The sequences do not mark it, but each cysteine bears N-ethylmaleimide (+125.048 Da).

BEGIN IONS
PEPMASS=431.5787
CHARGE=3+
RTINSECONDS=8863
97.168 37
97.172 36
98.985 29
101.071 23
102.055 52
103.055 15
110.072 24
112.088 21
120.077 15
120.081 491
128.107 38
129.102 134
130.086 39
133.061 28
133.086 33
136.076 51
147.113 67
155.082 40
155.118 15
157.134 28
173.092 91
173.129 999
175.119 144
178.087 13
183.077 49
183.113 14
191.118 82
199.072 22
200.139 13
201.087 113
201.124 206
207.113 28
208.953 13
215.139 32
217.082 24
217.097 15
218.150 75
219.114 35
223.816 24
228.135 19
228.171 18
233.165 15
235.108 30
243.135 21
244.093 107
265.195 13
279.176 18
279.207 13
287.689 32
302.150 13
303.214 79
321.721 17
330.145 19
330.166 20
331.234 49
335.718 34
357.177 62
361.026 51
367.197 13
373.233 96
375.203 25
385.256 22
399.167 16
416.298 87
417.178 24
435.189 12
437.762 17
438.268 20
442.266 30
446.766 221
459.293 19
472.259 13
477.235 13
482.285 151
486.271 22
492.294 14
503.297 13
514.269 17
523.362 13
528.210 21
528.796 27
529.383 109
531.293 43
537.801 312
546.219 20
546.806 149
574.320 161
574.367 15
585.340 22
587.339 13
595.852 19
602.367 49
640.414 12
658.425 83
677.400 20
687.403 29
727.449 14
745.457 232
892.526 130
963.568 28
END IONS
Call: SLEAFSELIKR (very strong, 99%)
Molecular formula: C58H97N15O18
Monoisotopic mass: 1291.7136 Da
Mass error: +0.5 ppm
Bonds covered: 9 of 10
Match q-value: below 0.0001
Protein: CLIP-associating protein (chb, Q9NBD7)
Location: 69-79
Taxon: Drosophila melanogaster
Order taken from the database: S1-L2
Peak identities:
- 102.055: E immonium
- 112.088: R-NH3 immonium
- 120.081: F immonium
- 173.092: int(EA-CO)
- 173.129: a2
- 175.119: y1
- 183.077: int(EA-H2O)
- 183.113: b2-H2O
- 191.118: int(AF-CO)
- 199.072: int(SE-H2O)
- 200.139: y3-NH3 2+
- 201.087: int(EA)
- 201.124: b2
- 207.113: int(FS-CO)
- 215.139: int(LE-CO)
- 217.082: int(SE)
- 217.097: int(FS-H2O)
- 219.114: int(AF)
- 235.108: int(FS)
- 243.135: int(LE)
- 265.195: y4 2+
- 303.214: y2
- 330.166: b3
- 373.233: y6 2+
- 416.298: y3
- 435.189: int(EAFS)
- 437.762: y7-H2O 2+
- 446.766: y7 2+
- 477.235: int(FSEL)
- 482.285: y8 2+
- 529.383: y4
- 537.801: y9-H2O 2+
- 546.806: y9 2+
- 640.414: y5-H2O
- 658.425: y5
- 727.449: y6-H2O
- 745.457: y6
- 892.526: y7
- 963.568: y8
Probable co-eluting peptide: VKLNFLDQIAK/3 at m/z 430.26, with y1 147.113, y2 218.150, b2 228.171, y3 331.234, y4 459.293, y5 574.320, b5 602.367, y6 687.403

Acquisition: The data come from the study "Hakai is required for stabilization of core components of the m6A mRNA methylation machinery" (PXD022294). Taxon: Drosophila melanogaster. The sample: strain: S2R+; material: cells; genotype: control knockdown (lacZ dsRNA). Proteolysis: trypsin. Note that the data were acquired on Q Exactive Plus with HCD fragmentation.